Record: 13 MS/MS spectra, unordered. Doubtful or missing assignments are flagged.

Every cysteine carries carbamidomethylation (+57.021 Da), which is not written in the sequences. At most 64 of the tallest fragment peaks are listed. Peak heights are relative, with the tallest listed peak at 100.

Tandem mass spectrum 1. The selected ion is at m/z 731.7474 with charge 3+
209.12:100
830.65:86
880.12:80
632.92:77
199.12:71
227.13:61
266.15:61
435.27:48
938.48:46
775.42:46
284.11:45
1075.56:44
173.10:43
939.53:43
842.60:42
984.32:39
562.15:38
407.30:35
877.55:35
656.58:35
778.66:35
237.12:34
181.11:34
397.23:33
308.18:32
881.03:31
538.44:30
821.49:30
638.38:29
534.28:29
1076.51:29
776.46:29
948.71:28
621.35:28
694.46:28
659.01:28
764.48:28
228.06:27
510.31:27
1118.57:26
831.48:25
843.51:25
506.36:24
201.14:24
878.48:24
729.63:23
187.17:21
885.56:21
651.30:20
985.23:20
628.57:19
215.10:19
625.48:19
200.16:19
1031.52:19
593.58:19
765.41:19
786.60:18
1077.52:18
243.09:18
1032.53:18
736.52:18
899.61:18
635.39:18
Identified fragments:
y2 284.11
y3 397.23
y4 510.31
y5 638.38
y6 775.42
y7 938.48
y8 1075.56
y8^2 538.44
y10^2 659.01
y13^2 830.65
y14^2 880.12
y15^2 948.71
y15^3 632.92
y16^2 984.32
y16^3 656.58
b2 227.13
b4 435.27
b5 534.28
b6 635.39
b8 877.55
b10 1118.57
b11^2 628.57
b13^2 778.66
b14^2 842.60
b14^3 562.15
y5-17 621.35
y17-18^2 1031.52
a2 199.12
a5 506.36
y6+i 776.46
b8+i 878.48
y8+i 1076.51
Sequence: LLAHVTLELQHYHQLLEK(+8.01)
Confidence in the match: 99%
Modifications: a heavy SILAC label on K18; Source protein: Methionine--tRNA ligase, cytoplasmic (MARS1, P56192); Taxon: Homo sapiens

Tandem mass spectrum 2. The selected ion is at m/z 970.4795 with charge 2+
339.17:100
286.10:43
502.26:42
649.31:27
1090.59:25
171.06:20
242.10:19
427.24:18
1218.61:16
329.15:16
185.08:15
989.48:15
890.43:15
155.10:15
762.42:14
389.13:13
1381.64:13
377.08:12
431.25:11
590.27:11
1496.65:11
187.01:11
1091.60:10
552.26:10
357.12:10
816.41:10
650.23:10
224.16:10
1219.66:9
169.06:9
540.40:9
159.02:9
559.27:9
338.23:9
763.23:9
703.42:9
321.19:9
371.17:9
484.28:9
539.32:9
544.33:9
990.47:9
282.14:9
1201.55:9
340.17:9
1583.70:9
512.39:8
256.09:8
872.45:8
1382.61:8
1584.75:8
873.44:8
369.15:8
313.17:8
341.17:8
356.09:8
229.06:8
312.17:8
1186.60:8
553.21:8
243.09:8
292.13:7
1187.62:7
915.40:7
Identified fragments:
y1 155.10
y2 242.10
y3 339.17
y4 502.26
y5 649.31
y6 762.42
y7 890.43
y8 989.48
y9 1090.59
y10 1218.61
y11 1381.64
y12 1496.65
b2 171.06
b3 286.10
b4 357.12
b6 559.27
y2-18 224.16
y3-18 321.19
y4-18 484.28
y7-18 872.45
y10-17 1201.55
a4 329.15
y13 or b14-18 1583.70
y5+i 650.23
y8+i 990.47
y9+i 1091.60
y10+i 1219.66
y11+i 1382.61
Sequence: GIDASDYQTVQIFYPSK(+8.01)
Confidence in the match: 99%
Modifications: a heavy SILAC label on K17; Source protein: Prolyl endopeptidase (PREP, P48147); Taxon: Homo sapiens

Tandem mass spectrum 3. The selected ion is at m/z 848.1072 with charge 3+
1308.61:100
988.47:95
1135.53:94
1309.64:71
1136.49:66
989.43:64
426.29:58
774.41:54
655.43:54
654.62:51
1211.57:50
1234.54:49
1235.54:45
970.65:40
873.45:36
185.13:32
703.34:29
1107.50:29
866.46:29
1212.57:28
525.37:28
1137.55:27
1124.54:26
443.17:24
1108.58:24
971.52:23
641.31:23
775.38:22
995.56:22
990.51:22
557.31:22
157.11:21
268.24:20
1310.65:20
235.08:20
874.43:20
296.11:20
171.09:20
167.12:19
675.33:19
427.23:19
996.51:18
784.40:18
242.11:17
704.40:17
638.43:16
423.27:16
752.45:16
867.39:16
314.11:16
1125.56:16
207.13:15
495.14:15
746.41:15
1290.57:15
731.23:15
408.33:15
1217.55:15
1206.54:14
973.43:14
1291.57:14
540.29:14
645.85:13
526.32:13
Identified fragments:
y2 268.24
y3^2 185.13
y4 426.29
y5 525.37
y6 638.43
y7 752.45
y8 866.46
y9 995.56
y10 1124.54
y11 1211.57
y12 1308.61
y12^2 654.62
b2 235.08
b4 495.14
b6 703.34
b8 873.45
b9 988.47
b10 1135.53
b11 1234.54
y4-18 408.33
y12-18^2 645.85
a2 207.13
a6 675.33
a7 746.41
b7 or b14^2 774.41
a10 or y10-17 1107.50
y4+i 427.23
y8+i 867.39
b8+i 874.43
b9+i 989.43
y10+i 1125.56
b10+i 1136.49
y11+i 1212.57
b11+i 1235.54
y12+i 1309.64
Sequence: AYLFAHAVDFVPSEENNLVGTLK(+8.01)
Confidence in the match: 99%
Modifications: a heavy SILAC label on K23; Source protein: Pre-rRNA-processing protein TSR1 homolog (TSR1, Q2NL82); Taxon: Homo sapiens

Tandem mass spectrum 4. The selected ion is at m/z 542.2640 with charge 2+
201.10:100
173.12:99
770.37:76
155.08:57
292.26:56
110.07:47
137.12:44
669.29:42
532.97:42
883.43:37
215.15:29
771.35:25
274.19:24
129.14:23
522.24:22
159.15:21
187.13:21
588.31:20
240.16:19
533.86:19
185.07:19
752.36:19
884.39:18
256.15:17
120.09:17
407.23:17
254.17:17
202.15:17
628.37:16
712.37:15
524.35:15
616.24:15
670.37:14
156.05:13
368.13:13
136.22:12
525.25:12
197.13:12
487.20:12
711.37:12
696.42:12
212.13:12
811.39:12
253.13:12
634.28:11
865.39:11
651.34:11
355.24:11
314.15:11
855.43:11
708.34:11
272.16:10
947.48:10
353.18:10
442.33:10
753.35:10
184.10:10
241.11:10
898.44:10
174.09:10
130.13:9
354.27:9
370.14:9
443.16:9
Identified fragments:
y1 155.08
y2 292.26
y3 407.23
y4 522.24
y5 669.29
y6 770.37
y7 883.43
y7^2 442.33
b2 201.10
b3 314.15
y1-18 137.12
y2-18 274.19
y5-18 651.34
y6-18 752.36
y7-18 865.39
a2 173.12
precursor-18^2 532.97
immonium H 110.07
immonium F 120.09
y5+i 670.37
y6+i 771.35
y7+i 884.39
Sequence: AEITFDDHK(+8.01)
Confidence in the match: 99%
Modifications: a heavy SILAC label on K9; Source protein: Filamin-B (FLNB, O75369); Taxon: Homo sapiens

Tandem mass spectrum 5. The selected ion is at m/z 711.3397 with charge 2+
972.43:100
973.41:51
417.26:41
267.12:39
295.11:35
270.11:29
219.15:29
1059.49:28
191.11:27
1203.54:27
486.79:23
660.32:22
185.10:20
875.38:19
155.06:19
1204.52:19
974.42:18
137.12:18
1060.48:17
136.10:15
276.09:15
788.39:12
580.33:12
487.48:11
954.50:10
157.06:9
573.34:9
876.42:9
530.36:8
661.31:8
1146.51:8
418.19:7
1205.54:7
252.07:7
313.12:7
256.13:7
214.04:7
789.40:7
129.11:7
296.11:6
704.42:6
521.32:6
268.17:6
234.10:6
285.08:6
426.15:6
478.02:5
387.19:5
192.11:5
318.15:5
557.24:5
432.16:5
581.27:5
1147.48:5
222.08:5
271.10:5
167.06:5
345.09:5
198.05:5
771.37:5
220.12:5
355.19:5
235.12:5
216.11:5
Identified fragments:
y1 185.10
y2 256.13
y3 355.19
y5 573.34
y6 660.32
y7 788.39
y8 875.38
y9 972.43
y9^2 486.79
y10 1059.49
y10^2 530.36
y11 1146.51
y12 1203.54
b2 219.15
b3 276.09
y1-18 167.06
y7-17 771.37
y9-18 954.50
b4-18 345.09
b5-18 432.16
a2 191.11
y6+i 661.31
y7+i 789.40
y8+i 876.42
y9+i 973.41
y10+i 1060.48
y11+i 1147.48
y12+i 1204.52
Sequence: FAGSSPSQSSMVAR(+10.01)
Confidence in the match: 99%
Modifications: a heavy SILAC label on R14; Source protein: Interleukin-1 receptor-associated kinase 1 (IRAK1, P51617); Taxon: Homo sapiens

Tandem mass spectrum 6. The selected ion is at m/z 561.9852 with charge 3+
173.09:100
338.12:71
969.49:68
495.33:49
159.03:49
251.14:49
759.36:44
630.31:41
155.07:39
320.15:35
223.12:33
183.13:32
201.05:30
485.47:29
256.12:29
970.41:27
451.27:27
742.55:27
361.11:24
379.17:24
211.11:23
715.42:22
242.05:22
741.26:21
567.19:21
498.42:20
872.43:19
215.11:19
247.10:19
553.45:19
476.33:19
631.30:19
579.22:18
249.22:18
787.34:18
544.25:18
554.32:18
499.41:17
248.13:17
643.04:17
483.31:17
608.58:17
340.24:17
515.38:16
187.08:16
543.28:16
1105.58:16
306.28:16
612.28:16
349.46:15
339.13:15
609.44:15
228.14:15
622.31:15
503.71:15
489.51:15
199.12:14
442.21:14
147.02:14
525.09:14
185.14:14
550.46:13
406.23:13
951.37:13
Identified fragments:
y1 155.07
y2 256.12
y3 442.21
y4 543.28
y5 630.31
y6 759.36
y7 872.43
y8 969.49
y8^2 485.47
y9 1105.58
y9^2 553.45
y12^2 742.55
y12^3 495.33
b2 201.05
b3 338.12
b4 451.27
b5 579.22
b6 715.42
b11^2 622.31
y5-18 612.28
b2-18 183.13
b3-18 320.15
a2 173.09
immonium W 159.03
y5+i 631.30
y8+i 970.41
Sequence: SLHLQK(+8.01)PLESTWTK(+8.01)
Confidence in the match: 99%
Modifications: a heavy SILAC label on K6 and a heavy SILAC label on K14; Source protein: U3 small nucleolar RNA-associated protein 25 homolog (UTP25, Q68CQ4); Taxon: Homo sapiens

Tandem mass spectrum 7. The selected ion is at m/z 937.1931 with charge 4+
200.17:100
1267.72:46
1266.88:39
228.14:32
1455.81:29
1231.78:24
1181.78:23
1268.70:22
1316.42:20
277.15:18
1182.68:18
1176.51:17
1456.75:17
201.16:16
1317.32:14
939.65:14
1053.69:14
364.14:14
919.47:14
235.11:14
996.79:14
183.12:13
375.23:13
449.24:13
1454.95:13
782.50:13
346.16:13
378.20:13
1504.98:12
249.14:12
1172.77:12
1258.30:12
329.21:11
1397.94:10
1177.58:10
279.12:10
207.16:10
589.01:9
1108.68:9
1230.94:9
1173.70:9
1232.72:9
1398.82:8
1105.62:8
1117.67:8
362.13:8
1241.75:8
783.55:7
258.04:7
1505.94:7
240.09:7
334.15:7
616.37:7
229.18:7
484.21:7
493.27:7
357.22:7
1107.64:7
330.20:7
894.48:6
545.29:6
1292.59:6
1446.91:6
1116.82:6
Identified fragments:
y4 484.21
y7 782.50
y8 919.47
y10 1105.62
y11 1176.51
y11^2 589.01
y18^2 996.79
y21^2 1181.78
y22^2 1230.94
y23^2 1266.88
y24^2 1316.42
y25^2 1397.94
y27^2 1504.98
b2 228.14
b3 375.23
y21-18^2 1172.77
b3-18 357.22
b11-18 1267.72
a2 200.17
y7+i 783.55
y11+i 1177.58
b11-18+i 1268.70
Sequence: NIFESFVDYVAVEQLDGDNK(+8.01)YDAGEHGLQEAEK(+8.01)
Confidence in the match: 99%
Modifications: a heavy SILAC label on K20 and a heavy SILAC label on K33; Source protein: Ubiquitin carboxyl-terminal hydrolase 7 (USP7, Q93009); Taxon: Homo sapiens

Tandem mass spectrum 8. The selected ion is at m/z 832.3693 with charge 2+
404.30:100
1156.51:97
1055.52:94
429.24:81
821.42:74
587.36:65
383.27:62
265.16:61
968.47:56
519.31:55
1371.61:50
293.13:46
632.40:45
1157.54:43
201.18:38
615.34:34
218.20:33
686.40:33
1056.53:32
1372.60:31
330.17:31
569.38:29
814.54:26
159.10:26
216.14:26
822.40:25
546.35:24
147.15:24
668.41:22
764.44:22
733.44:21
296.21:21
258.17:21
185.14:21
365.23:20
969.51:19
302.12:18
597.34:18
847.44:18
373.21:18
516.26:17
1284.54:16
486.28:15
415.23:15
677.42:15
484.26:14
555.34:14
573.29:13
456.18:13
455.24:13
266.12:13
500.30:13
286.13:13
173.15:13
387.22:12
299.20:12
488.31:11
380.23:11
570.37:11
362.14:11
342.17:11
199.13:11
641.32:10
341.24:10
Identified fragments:
y1 185.14
y2 286.13
y3 383.27
y4 546.35
y5 677.42
y6 764.44
y7 821.42
y8 968.47
y9 1055.52
y10 1156.51
y11 1284.54
y12 1371.61
y12^2 686.40
b2 293.13
b3 380.23
y3-18 365.23
b3-18 362.14
a2 265.16
y7+i 822.40
y8+i 969.51
y9+i 1056.53
y10+i 1157.54
y12+i 1372.60
Sequence: YESQTSFGSMYPTR(+10.01)
Confidence in the match: 99%
Modifications: a heavy SILAC label on R14; Source protein: CXXC-type zinc finger protein 1 (CXXC1, Q9P0U4); Taxon: Homo sapiens

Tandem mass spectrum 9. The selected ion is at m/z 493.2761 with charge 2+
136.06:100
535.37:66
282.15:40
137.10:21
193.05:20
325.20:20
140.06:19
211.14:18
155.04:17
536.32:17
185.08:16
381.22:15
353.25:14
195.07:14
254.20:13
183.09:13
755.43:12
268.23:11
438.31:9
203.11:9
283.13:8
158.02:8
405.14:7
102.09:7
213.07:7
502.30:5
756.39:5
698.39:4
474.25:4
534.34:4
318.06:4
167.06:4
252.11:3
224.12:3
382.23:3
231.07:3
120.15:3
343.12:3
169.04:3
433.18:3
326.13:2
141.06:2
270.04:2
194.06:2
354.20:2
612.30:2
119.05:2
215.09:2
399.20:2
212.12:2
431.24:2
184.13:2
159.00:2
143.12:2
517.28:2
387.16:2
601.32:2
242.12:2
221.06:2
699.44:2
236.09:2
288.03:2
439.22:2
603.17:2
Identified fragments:
y1 155.04
y2 254.20
y3 325.20
y4 438.31
y5 535.37
y5^2 268.23
y6 698.39
y7 755.43
b2 231.07
b2-18 213.07
b3-18 270.04
b4-18 433.18
a1 102.09
a2 203.11
immonium Y 136.06
y4+i 439.22
y5+i 536.32
y6+i 699.44
y7+i 756.39
Sequence: ETGYPLAVK(+8.01)
Confidence in the match: 99%
Modifications: a heavy SILAC label on K9; Source protein: Ubiquitin carboxyl-terminal hydrolase 5 (USP5, P45974); Taxon: Homo sapiens

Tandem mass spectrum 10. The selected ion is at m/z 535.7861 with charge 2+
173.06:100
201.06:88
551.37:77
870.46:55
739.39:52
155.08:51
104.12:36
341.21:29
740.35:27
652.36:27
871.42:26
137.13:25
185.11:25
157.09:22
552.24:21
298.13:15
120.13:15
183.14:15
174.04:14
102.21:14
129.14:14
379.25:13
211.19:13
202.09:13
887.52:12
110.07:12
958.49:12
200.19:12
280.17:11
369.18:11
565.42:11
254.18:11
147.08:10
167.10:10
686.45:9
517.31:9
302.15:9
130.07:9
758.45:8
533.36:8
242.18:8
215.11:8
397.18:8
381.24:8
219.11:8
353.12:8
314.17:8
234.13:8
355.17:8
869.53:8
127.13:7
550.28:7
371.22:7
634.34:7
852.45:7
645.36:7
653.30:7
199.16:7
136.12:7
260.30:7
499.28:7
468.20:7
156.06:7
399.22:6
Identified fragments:
y1 155.08
y2 254.18
y3 341.21
y5 551.37
y6 652.36
y7 739.39
y8 870.46
b2 201.06
y1-18 137.13
y5-18 533.36
y6-18 634.34
y8-18 852.45
b2-18 183.14
b3-18 314.17
a2 173.06
immonium M 104.12
y5+i 552.24
y6+i 653.30
y7+i 740.35
y8+i 871.42
Sequence: AEMSTPLSVK(+8.01)
Confidence in the match: 99%
Modifications: a heavy SILAC label on K10; Source protein: Receptor-interacting serine/threonine-protein kinase 1 (RIPK1, Q13546); Taxon: Homo sapiens

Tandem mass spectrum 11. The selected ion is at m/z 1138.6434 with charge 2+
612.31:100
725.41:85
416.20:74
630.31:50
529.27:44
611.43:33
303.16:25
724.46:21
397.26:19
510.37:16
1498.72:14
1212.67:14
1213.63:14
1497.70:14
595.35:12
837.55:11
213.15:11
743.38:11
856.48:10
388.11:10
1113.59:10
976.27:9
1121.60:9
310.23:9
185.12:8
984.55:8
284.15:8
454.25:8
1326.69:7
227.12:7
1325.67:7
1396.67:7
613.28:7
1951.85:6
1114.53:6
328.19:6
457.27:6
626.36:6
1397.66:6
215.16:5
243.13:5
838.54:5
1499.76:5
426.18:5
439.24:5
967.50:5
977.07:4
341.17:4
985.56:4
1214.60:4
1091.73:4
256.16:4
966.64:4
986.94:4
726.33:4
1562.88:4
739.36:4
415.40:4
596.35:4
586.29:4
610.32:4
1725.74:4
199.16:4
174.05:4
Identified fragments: nothing assigned
Sequence: unknown

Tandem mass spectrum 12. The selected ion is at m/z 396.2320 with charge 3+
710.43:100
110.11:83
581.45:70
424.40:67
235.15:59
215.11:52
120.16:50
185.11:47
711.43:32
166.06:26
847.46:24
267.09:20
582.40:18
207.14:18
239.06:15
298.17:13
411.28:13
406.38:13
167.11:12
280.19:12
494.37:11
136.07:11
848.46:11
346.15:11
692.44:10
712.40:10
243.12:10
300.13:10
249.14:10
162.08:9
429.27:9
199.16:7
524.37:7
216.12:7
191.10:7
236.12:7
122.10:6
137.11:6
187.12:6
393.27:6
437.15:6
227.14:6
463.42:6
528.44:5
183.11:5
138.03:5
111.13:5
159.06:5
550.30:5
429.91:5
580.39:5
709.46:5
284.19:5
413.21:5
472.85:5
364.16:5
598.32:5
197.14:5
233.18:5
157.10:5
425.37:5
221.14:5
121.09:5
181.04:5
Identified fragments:
y1 185.11
y2 298.17
y3 411.28
y4 524.37
y5 581.45
y6 710.43
y7 847.46
y7^2 424.40
y8^2 472.85
b2 243.12
b4^2 239.06
y2-18 280.19
y3-18 393.27
y6-18 692.44
a2 215.11
immonium H 110.11
y5+i 582.40
y6+i 711.43
y7+i 848.46
Sequence: LEPHEGLLLR(+10.01)
Confidence in the match: 99%
Modifications: a heavy SILAC label on R10; Source protein: Amino acid transporter heavy chain SLC3A2 (SLC3A2, P08195); Taxon: Homo sapiens

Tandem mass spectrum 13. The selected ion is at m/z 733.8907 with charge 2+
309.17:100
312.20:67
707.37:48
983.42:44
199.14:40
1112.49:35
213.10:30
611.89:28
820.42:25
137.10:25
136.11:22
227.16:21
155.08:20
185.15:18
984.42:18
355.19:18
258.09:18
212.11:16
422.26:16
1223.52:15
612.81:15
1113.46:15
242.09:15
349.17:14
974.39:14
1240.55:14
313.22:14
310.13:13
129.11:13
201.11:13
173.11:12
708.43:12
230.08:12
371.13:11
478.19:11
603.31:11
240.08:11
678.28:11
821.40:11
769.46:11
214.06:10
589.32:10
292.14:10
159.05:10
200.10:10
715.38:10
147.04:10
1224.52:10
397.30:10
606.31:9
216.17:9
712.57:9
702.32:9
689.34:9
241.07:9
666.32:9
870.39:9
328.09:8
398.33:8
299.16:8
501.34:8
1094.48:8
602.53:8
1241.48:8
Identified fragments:
y1 155.08
y2 292.14
y3 349.17
y4 478.19
y5 606.31
y6 707.37
y7 820.42
y8 983.42
y9 1112.49
y10 1240.55
b2 227.16
b3 355.19
y1-18 137.10
y6-18 689.34
y9-18 1094.48
y10-17 1223.52
a2 199.14
immonium Y 136.11
y6+i 708.43
y7+i 821.40
y8+i 984.42
y9+i 1113.46
y10-17+i 1224.52
y10+i 1241.48
Sequence: ILQEYITQEGHK(+8.01)
Confidence in the match: 99%
Modifications: a heavy SILAC label on K12; Source protein: AP-1 complex subunit mu-1 (AP1M1, Q9BXS5); Taxon: Homo sapiens

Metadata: The specimen is from Homo sapiens. Acquisition was done on Orbitrap Fusion. Fragments were measured at unit resolution, so match them within 0.5 m/z.